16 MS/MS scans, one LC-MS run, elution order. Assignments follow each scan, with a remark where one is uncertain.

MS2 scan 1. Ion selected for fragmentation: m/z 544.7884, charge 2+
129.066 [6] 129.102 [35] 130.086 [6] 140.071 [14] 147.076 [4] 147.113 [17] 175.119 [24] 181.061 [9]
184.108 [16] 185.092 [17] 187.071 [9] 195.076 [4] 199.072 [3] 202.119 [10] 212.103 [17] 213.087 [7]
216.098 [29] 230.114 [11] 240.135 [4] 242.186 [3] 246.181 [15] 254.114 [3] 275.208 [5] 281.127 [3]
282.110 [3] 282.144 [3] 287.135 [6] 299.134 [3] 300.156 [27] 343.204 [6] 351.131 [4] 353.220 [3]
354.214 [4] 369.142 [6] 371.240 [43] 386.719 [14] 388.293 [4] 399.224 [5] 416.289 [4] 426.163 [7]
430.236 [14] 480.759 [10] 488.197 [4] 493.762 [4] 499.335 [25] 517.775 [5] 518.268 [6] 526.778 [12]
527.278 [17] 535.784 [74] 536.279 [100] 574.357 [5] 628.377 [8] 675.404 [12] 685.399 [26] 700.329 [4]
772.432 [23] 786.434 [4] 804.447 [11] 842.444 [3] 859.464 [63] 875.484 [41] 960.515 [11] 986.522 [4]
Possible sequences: {"QTSSGEKPVR": "99%"}
Modified residues: none; Chemical formula: C44H77N15O17; Calculated mass: 1087.5622 Da; Matched intensity: 57%; Observed mass: 1087.562 Da; Order not shown by the fragments: P8-V9
Marked peaks: 536.279 -> precursor-17^2 | 535.784 -> precursor-18^2 | 859.464 -> y8 | 371.240 -> y3 | 685.399 -> y6 | 499.335 -> y4 | 175.119 -> y1 | 772.432 -> y7 | 212.103 -> b2-18 | 430.236 -> y8^2 | 386.719 -> y7^2 | 960.515 -> y9 | 230.114 -> b2 | 480.759 -> y9^2 | 202.119 -> a2 | 187.071 -> GE internal | 628.377 -> y5 | 213.087 -> b2-17 | 343.204 -> y6^2 | 354.214 -> y3-17 | 700.329 -> b7-18 | 299.134 -> b3-18 | 842.444 -> y8-17

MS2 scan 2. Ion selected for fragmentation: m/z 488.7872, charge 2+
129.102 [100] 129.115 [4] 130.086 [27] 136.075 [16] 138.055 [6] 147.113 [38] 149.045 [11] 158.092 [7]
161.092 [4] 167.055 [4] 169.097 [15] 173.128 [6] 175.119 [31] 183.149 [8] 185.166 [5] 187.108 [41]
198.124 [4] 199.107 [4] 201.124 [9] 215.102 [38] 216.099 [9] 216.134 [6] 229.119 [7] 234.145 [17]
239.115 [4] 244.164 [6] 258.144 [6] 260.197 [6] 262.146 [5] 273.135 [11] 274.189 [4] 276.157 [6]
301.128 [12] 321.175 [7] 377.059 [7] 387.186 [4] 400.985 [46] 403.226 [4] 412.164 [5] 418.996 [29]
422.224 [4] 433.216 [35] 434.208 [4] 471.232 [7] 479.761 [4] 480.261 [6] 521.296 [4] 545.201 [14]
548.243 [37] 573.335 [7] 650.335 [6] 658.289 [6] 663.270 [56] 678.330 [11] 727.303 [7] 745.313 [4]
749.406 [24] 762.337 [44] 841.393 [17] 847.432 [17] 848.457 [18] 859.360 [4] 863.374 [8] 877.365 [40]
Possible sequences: {"KVVEVSTSK": "99%"}
Modified residues: none; Chemical formula: C42H77N11O15; Calculated mass: 975.5601 Da; Matched intensity: 24%; Observed mass: 975.560 Da; Order not shown by the fragments: K1-V2, S6-T7
Marked peaks: 129.102 -> y1-18 | 147.113 -> y1 | 130.086 -> y1-17 | 749.406 -> y7 | 234.145 -> y2 | 216.134 -> y2-18 | 650.335 -> y6 | 521.296 -> y5 | 422.224 -> y4

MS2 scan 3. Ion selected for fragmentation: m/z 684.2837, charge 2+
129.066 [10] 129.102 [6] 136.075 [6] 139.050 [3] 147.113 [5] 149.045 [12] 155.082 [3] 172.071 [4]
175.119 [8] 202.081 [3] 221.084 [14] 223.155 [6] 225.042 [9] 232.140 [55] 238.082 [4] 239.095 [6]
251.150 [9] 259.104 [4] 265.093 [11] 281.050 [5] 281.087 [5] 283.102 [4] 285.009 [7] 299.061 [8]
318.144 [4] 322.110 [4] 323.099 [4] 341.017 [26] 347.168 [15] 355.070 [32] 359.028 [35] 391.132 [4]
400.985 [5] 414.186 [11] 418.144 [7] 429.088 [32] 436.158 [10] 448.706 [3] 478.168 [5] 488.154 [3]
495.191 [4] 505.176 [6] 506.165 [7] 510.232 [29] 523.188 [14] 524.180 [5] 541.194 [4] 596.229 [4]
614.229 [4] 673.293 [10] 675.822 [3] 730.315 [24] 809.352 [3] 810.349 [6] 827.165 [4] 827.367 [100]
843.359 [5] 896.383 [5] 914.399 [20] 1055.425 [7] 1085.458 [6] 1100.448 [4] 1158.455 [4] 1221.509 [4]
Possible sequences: {"EH[+15.9949]GNSPGYYDGR": "75%"}
Observed mass: 1366.553 Da
Marked peaks: 827.367 -> y7 | 232.140 -> y2 | 510.232 -> y4 | 730.315 -> y6 | 914.399 -> y8 | 347.168 -> y3 | 523.188 -> b5-18 | 265.093 -> b2-18 | 414.186 -> y7^2 | 436.158 -> b4-18 | 673.293 -> y5 | 175.119 -> y1 | 1085.458 -> y10 | 810.349 -> y7-17 | 136.075 -> imm Y | 896.383 -> y8-18 | 318.144 -> PGY internal | 172.071 -> GN internal | 259.104 -> GNS internal | 283.102 -> b2 | 541.194 -> b5 | 322.110 -> b3-18 | 202.081 -> NS internal | 809.352 -> y7-18 | 155.082 -> PG internal

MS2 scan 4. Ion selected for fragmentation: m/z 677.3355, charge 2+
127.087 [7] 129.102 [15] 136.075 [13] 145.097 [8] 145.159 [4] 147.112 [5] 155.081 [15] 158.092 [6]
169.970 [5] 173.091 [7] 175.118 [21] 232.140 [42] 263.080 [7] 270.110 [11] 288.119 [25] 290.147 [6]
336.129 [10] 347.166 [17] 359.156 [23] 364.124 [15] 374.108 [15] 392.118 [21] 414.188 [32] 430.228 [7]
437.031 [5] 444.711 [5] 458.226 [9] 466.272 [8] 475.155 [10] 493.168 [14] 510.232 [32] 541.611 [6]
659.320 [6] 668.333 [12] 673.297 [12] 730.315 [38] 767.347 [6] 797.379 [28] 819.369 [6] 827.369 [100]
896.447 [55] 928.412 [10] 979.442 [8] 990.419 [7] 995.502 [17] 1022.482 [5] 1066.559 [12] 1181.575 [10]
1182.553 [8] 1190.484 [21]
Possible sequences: {"ATDAVVESDYKR": "99%"}
Modified residues: none; Chemical formula: C57H92N16O22; Calculated mass: 1352.6572 Da; Matched intensity: 36%; Observed mass: 1352.656 Da; Order not shown by the fragments: A1-T2, S8-D9, Y10-K11
Marked peaks: 896.447 -> y7 | 797.379 -> y6 | 288.119 -> b3 | 359.156 -> b4 | 175.118 -> y1 | 995.502 -> y8 | 155.081 -> b2-18 | 136.075 -> imm Y | 1066.559 -> y9 | 668.333 -> y5 | 270.110 -> b3-18 | 1181.575 -> y10 | 458.226 -> b5 | 145.097 -> a2 | 466.272 -> y3 | 173.091 -> b2 | 430.228 -> a5 | 158.092 -> y1-17

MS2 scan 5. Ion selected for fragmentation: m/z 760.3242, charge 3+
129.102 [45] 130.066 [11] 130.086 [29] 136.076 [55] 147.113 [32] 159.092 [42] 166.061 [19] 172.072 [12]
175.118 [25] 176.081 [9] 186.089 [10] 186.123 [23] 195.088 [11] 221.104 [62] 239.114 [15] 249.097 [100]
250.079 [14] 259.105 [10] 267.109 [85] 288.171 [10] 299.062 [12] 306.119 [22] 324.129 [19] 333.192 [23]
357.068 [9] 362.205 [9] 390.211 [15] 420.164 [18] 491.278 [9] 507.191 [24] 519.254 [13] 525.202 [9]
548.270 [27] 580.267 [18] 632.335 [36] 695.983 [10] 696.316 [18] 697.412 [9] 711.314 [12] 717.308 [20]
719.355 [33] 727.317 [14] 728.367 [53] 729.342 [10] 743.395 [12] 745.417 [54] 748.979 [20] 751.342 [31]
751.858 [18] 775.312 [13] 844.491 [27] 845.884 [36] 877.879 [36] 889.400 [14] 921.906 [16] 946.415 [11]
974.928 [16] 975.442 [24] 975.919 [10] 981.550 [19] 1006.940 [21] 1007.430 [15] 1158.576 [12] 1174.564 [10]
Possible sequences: {"EHGNSPGYYDGRYWTM[+31.9898]WK": "25%", "EHGNSPGYYDGRYW[+31.9898]TMWK": "15%"}
Observed mass: 2277.951 Da
Marked peaks, assuming the first: 249.097 -> b2-18 | 267.109 -> b2 | 136.076 -> imm Y | 129.102 -> y1-18 | 159.092 -> imm W | 877.879 -> y13^2 | 147.113 -> y1 | 130.086 -> y1-17 | 507.191 -> b5-18 | 333.192 -> y2 | 306.119 -> b3-18 | 1006.940 -> y16^2 | 717.308 -> y17^3 | 324.129 -> b3 | 580.267 -> y8^2 | 420.164 -> b4-18 | 239.114 -> a2 | 946.415 -> y6 | 259.105 -> GNS internal | 525.202 -> b5

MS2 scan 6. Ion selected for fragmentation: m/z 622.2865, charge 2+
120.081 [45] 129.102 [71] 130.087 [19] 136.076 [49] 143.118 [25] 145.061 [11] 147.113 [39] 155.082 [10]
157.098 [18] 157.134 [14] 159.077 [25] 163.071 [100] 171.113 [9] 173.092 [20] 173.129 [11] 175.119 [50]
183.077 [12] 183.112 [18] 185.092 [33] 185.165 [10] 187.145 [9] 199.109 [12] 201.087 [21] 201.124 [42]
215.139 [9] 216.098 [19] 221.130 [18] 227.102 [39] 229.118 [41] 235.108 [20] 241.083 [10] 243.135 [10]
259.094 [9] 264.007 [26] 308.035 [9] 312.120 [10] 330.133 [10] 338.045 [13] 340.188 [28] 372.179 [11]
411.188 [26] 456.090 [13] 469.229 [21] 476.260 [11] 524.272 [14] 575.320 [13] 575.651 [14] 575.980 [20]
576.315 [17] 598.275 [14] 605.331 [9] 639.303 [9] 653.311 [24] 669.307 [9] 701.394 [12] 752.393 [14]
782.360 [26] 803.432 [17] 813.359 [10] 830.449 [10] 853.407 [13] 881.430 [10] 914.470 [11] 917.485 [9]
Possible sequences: {"LDPSPELEEASG": "75%"}
Observed mass: 1242.558 Da
Marked peaks: 163.071 -> y2 | 201.124 -> a2 | 229.118 -> b2 | 216.098 -> y3-18 | 752.393 -> b7 | 145.061 -> y2-18 | 881.430 -> b8 | 813.359 -> y8-18 | 639.303 -> b6

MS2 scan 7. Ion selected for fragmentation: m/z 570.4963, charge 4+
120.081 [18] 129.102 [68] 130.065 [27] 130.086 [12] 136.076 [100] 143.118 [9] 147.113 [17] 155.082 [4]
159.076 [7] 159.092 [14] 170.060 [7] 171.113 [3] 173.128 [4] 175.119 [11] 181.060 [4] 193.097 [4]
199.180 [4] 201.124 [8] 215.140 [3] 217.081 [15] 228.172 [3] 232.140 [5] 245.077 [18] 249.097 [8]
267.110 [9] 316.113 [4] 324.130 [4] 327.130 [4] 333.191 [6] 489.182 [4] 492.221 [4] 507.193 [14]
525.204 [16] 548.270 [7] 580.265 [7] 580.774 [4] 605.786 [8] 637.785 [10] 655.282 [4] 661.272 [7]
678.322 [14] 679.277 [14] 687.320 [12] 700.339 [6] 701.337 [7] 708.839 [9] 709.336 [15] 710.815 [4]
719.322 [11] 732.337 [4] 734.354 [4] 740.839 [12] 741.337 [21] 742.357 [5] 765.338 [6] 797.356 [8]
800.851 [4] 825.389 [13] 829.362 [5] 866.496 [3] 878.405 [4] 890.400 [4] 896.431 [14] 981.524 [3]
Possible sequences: {"EHGNSPGYYDGRYW[+31.9898]TMWK": "55%", "EHGNSPGYYDGRYWTM[+31.9898]WK": "30%"}
Source protein: Ribulose bisphosphate carboxylase small subunit 1A, chloroplastic (RBCS-1A, P10795); Observed mass: 2277.956 Da
Marked peaks, assuming the first: 136.076 -> imm Y | 129.102 -> y1-18 | 147.113 -> y1 | 525.204 -> b5 | 159.092 -> imm W | 679.277 -> b7 | 507.193 -> b5-18 | 130.086 -> y1-17 | 719.322 -> y10^2 | 637.785 -> y9^2 | 267.110 -> b2 | 249.097 -> b2-18 | 580.265 -> y8^2 | 661.272 -> b7-18 | 765.338 -> y5-18 | 333.191 -> y2 | 829.362 -> y12^2 | 800.851 -> y11^2 | 492.221 -> YDGR internal | 324.130 -> b3 | 710.815 -> y10-17^2

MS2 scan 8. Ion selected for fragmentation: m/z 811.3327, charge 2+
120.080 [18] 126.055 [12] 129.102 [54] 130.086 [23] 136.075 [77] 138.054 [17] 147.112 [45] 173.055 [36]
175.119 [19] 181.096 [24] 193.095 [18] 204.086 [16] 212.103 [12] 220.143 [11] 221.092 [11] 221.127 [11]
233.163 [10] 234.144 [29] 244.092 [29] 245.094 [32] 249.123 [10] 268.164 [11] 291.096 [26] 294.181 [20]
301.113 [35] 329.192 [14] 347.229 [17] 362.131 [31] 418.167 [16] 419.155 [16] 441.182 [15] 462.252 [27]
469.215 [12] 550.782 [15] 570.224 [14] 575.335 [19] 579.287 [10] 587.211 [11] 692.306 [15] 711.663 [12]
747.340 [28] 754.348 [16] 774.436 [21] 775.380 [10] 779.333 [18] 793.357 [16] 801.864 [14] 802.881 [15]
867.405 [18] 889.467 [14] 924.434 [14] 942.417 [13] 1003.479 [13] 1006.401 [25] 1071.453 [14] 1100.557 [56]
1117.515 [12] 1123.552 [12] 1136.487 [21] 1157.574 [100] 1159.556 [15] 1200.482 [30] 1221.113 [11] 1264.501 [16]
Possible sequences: {"M[+15.9949]PLEESYWEMM[+31.9898]K": "50%", "M[+15.9949]PLEESYWEM[+31.9898]MK": "40%"}
Observed mass: 1620.651 Da
Marked peaks, assuming the first: 136.075 -> imm Y | 129.102 -> y1-18 | 147.112 -> y1 | 245.094 -> b2 | 1006.401 -> y7 | 181.096 -> b2-64 | 130.086 -> y1-17 | 294.181 -> b3-64 | 779.333 -> precursor-64^2 | 441.182 -> y3 | 570.224 -> y4 | 469.215 -> b4-18

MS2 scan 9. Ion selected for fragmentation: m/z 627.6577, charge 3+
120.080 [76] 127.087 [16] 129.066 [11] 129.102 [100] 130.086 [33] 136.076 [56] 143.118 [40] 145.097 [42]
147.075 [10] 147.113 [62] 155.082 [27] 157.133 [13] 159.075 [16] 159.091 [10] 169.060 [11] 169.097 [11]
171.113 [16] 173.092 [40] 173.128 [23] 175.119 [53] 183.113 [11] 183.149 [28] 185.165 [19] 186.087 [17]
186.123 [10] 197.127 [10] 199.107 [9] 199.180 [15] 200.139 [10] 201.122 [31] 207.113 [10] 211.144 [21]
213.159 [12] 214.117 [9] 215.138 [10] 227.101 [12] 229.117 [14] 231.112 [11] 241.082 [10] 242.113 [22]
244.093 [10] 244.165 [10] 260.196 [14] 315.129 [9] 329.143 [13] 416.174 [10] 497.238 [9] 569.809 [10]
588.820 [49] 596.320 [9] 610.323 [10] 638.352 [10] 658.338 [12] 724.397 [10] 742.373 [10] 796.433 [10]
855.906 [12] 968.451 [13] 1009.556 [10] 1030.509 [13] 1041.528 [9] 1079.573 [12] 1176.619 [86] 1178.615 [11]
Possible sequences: {"ATSSSATVPSLDKNDFLK": "90%"}
Modified residues: none; Chemical formula: C81H133N21O30; Calculated mass: 1879.9527 Da; Matched intensity: 45%; Observed mass: 1879.951 Da; Order not shown by the fragments: A1-T2, A6-T7, S10-F16
Marked peaks: 129.102 -> y1-18 | 1176.619 -> y10 | 120.080 -> imm F | 147.113 -> y1 | 588.820 -> y10^2 | 145.097 -> a2 | 173.092 -> b2 | 130.086 -> y1-17 | 155.082 -> b2-18 | 242.113 -> b3-18 | 260.196 -> y2 | 329.143 -> b4-18 | 1079.573 -> y9 | 638.352 -> y11^2 | 416.174 -> b5-18 | 724.397 -> y13^2

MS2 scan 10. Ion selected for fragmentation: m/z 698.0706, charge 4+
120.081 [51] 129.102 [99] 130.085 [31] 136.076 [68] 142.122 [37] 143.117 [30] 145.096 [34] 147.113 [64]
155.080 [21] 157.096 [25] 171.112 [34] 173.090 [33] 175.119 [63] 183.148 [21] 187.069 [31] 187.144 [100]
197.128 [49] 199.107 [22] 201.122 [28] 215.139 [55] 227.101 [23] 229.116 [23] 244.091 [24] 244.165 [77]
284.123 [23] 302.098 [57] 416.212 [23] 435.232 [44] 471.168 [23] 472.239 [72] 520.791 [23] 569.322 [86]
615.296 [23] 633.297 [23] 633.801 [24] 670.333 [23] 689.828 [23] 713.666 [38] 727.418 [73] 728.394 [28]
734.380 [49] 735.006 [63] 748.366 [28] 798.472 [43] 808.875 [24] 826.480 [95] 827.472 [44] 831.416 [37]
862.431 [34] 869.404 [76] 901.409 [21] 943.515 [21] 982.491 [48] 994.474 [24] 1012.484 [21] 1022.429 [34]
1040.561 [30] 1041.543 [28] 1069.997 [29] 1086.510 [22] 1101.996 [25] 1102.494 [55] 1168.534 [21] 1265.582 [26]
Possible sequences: no confident match
Observed mass: 2788.253 Da

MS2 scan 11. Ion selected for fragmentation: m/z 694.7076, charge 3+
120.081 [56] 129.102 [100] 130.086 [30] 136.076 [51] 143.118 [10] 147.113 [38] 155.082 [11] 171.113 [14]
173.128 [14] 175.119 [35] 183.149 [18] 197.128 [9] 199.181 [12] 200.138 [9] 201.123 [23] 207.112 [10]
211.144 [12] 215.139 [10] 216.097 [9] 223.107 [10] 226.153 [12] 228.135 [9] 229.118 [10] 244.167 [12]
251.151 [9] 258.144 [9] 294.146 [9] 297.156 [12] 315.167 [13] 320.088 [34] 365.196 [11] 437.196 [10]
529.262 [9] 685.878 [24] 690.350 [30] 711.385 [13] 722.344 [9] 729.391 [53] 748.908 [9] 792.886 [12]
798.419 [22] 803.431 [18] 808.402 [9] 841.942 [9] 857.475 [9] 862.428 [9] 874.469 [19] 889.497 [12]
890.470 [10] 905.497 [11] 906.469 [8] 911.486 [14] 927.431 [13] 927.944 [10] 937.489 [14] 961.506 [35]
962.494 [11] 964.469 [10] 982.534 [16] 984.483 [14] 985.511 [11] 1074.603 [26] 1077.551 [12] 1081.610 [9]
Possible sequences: {"LGVEGEHLELFKPGNSGAVK at M+1": "99%"}
Modified residues: none; Chemical formula: C93H149N25O29; Calculated mass: 2080.0953 Da; Matched intensity: 38%; Observed mass: 2081.101 Da (M+1 peak); Order not shown by the fragments: L1-G2, G5-E6, L8-E9, P13-V19
Marked peaks: 129.102 -> y1-18 | 120.081 -> imm F | 729.391 -> y8 | 147.113 -> y1 | 130.086 -> y1-17 | 171.113 -> b2 | 711.385 -> y8-18 | 315.167 -> SGAV internal | 1077.551 -> b10 | 365.196 -> y8^2 | 964.469 -> b9 | 143.118 -> a2 | 857.475 -> y9 | 228.135 -> GAV internal | 841.942 -> y16^2 | 748.908 -> y14^2 | 216.097 -> SGA internal | 722.344 -> b7 | 906.469 -> y17^2

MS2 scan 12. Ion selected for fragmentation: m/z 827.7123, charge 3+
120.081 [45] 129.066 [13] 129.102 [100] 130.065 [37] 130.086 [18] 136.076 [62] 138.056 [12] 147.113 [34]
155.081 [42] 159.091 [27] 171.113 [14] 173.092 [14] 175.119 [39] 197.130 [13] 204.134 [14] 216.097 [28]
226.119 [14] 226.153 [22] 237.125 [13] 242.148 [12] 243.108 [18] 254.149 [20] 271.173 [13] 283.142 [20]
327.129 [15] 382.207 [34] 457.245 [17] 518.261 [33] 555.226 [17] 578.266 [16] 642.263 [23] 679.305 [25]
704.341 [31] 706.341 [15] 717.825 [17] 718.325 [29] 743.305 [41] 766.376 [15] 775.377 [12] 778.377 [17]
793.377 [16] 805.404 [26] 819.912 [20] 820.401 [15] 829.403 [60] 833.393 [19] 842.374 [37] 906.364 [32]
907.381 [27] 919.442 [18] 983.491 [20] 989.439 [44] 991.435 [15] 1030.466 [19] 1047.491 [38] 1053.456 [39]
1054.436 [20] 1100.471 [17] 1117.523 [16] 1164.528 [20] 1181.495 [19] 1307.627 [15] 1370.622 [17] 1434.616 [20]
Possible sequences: {"KM[+15.9949]ELWTNQPGVQFYTSNM[+31.9898]MK": "55%", "KM[+15.9949]ELWTNQPGVQFYTSNMM[+31.9898]K": "30%"}
Observed mass: 2480.115 Da
Marked peaks, assuming the first: 129.102 -> y1-18 | 136.076 -> imm Y | 120.081 -> imm F | 743.305 -> y6 | 1053.456 -> y8 | 1047.491 -> b8 | 147.113 -> y1 | 382.207 -> QPGV internal | 518.261 -> b4 | 906.364 -> y7 | 704.341 -> b5 | 718.325 -> y12^2 isotope | 159.091 -> imm W | 805.404 -> b6 | 642.263 -> y5 | 983.491 -> b8-64 | 254.149 -> PGV internal | 283.142 -> QPG internal | 1434.616 -> y12 | 1181.495 -> y9 | 1030.466 -> b8-17 | 130.086 -> y1-17 | 919.442 -> b7 | 717.825 -> y12^2 | 555.226 -> y4 | 706.341 -> b12-17^2

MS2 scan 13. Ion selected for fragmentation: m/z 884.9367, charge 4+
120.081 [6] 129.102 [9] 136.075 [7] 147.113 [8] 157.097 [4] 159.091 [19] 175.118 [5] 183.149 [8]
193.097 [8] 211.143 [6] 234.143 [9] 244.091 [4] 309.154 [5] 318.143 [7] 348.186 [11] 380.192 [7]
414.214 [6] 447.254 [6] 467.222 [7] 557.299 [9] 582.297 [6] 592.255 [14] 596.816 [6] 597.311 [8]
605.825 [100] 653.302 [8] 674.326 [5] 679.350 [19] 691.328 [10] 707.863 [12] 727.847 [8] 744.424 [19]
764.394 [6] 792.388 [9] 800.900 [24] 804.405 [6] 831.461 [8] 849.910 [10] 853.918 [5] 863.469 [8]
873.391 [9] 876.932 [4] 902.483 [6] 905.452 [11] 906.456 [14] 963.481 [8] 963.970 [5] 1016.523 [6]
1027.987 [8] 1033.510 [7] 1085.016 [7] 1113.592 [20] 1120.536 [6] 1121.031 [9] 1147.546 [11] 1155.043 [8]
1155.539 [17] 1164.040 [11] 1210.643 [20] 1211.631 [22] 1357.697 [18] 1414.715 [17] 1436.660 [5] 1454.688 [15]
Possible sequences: {"GYPIW[+3.9949]HDPNRVDPFLNENASPPNASPSIVNSK": "80%"}
Observed mass: 3535.718 Da
Marked peaks: 605.825 -> y12^2 | 1113.592 -> y11 | 1210.643 -> y12 | 744.424 -> y7 | 679.350 -> PNRVDP internal | 159.091 -> imm W | 1155.539 -> b20-17^2 | 1454.688 -> b12 | 906.456 -> b15^2 | 1164.040 -> b20^2 | 348.186 -> y3 | 849.910 -> b14^2 | 557.299 -> y11^2 | 234.143 -> y2 | 873.391 -> b7 | 129.102 -> y1-18 | 1121.031 -> b19^2 isotope | 147.113 -> y1 | 831.461 -> y8 | 963.481 -> b16^2 | 193.097 -> a2 | 597.311 -> y12-17^2 | 1027.987 -> b17^2 | 1155.043 -> b20-18^2 | 653.302 -> PIW[+3.9949]HD internal | 727.847 -> b12^2 | 183.149 -> PI-28 internal | 318.143 -> b3 | 136.075 -> imm Y | 1033.510 -> y20-17^2 | 467.222 -> PPNAS internal | 1085.016 -> b18^2 | 380.192 -> PPNA internal | 1016.523 -> y10 | 211.143 -> PI internal | 447.254 -> y4 | 120.081 -> imm F | 582.297 -> PNRVD internal | 1120.536 -> b19^2 | 596.816 -> y12-18^2 | 902.483 -> y9 | 309.154 -> PPN internal | 1436.660 -> b12-18 | 244.091 -> NE internal

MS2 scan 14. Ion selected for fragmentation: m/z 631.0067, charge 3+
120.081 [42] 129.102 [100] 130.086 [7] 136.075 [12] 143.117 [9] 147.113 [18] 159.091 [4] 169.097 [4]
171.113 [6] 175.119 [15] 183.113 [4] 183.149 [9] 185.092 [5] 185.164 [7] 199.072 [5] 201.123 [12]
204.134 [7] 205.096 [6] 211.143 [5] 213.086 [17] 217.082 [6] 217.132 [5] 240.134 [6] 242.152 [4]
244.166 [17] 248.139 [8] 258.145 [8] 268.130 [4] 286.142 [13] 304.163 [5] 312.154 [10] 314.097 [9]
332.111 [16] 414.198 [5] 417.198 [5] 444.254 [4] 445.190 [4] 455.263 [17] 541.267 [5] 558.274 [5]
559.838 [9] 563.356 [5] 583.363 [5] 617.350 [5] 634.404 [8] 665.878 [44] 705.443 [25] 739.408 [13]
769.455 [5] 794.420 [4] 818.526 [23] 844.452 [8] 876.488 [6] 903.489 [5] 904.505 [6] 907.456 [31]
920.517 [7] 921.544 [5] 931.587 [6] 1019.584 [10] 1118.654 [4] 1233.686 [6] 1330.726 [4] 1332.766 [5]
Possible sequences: {"DGIQFPDVVH[+15.9949]ALKPNPK": "70%"}
Observed mass: 1889.998 Da
Marked peaks: 129.102 -> y1-18 | 665.878 -> y12^2 | 120.081 -> imm F | 147.113 -> y1 | 244.166 -> y2 | 455.263 -> y4 | 739.408 -> y13^2 | 286.142 -> b3 | 1019.584 -> y9 | 312.154 -> PDV internal | 559.838 -> y10^2 | 258.145 -> a3 | 920.517 -> y8 | 130.086 -> y1-17 | 1233.686 -> y11 | 617.350 -> y11^2 | 414.198 -> b4 | 903.489 -> y8-17 | 583.363 -> y5 | 1330.726 -> y12 | 268.130 -> b3-18 | 794.420 -> y14-18^2 | 1118.654 -> y10

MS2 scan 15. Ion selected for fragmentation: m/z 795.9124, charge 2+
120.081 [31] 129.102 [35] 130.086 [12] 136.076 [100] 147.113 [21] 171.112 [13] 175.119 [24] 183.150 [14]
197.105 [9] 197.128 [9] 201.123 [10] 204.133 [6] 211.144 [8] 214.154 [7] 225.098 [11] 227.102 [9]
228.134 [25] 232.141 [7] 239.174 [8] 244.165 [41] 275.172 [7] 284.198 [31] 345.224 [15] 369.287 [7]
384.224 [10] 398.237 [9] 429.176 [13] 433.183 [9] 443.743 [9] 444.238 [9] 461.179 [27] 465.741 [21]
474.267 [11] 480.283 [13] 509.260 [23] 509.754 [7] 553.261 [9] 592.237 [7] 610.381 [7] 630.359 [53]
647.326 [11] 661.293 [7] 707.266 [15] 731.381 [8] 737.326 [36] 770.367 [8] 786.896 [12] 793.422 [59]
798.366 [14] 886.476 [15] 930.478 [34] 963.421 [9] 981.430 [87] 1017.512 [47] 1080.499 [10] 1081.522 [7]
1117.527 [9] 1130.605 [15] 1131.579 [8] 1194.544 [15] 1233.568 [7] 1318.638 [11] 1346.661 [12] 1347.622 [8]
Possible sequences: {"IGIINVPEW[+15.9949]YDAGK": "70%"}
Observed mass: 1589.810 Da
Marked peaks: 136.076 -> imm Y | 981.430 -> y8 | 737.326 -> y6-18 | 129.102 -> y1-18 | 284.198 -> b3 | 147.113 -> y1 | 1194.544 -> y10 | 707.266 -> PEW[+15.9949]YD internal | 429.176 -> PEW[+15.9949] internal | 171.112 -> b2 | 786.896 -> precursor-18^2 | 130.086 -> y1-17 | 1080.499 -> y9 | 553.261 -> y5 | 398.237 -> GIIN internal | 963.421 -> y8-18 | 592.237 -> PEW[+15.9949]Y internal | 275.172 -> y3 | 204.133 -> y2

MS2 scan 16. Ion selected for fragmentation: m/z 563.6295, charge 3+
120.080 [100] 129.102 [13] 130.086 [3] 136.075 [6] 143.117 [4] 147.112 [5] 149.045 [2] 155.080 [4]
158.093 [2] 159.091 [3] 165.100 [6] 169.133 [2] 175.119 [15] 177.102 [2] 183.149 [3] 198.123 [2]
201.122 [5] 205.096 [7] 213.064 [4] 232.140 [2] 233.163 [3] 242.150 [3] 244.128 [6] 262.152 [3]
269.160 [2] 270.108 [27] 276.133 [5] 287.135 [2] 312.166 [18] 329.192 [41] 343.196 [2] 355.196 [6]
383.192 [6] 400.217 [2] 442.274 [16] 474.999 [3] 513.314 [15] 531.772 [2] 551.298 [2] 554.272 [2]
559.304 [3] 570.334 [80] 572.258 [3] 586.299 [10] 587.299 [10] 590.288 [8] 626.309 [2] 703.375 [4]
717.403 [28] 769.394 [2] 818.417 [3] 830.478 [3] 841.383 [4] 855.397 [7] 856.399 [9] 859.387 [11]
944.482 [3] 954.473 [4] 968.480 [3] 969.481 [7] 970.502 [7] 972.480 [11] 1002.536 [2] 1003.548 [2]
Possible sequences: {"KDW[+3.9949]GVPGDLFGALPGR": "85%"}
Modified residues: oxidation to kynurenine on W3; Chemical formula: C77H117N21O22; Calculated mass: 1687.8682 Da; Matched intensity: 75%; Observed mass: 1687.867 Da; Order not shown by the fragments: K1-D2, W3-V5, G7-D8
Marked peaks: 120.080 -> imm F | 570.334 -> y6 | 329.192 -> y3 | 717.403 -> y7 | 270.108 -> PGD internal | 312.166 -> y3-17 | 442.274 -> y4 | 513.314 -> y5 | 175.119 -> y1 | 972.480 -> b9 | 859.387 -> b8 | 590.288 -> b5 | 205.096 -> FG internal | 165.100 -> y3^2 | 244.128 -> b2 | 383.192 -> PGDL internal | 276.133 -> FGA internal | 155.080 -> PG internal | 841.383 -> b8-18 | 954.473 -> b9-18 | 944.482 -> a9 | 242.150 -> GAL internal | 830.478 -> y8 | 159.091 -> imm W | 232.140 -> y2 | 1003.548 -> y10 isotope | 287.135 -> b5-17^2 | 177.102 -> FG-28 internal | 158.093 -> y1-17 | 1002.536 -> y10

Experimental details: The sample was taken from Arabidopsis thaliana. The peptides result from digestion with trypsin. MS2 spectra: HCD, acquired on Orbitrap Exploris 480.